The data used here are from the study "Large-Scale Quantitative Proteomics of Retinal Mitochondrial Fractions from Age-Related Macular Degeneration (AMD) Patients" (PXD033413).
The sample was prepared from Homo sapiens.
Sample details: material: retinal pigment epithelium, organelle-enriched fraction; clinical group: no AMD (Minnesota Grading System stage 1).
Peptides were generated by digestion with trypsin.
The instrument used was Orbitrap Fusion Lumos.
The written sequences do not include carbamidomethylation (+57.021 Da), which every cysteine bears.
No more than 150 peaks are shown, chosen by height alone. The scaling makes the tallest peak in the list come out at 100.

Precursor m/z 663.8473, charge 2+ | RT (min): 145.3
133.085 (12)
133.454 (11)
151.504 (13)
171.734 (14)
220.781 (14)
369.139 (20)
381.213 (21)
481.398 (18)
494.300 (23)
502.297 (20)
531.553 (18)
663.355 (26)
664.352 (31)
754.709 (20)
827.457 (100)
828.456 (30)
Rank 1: no reliable match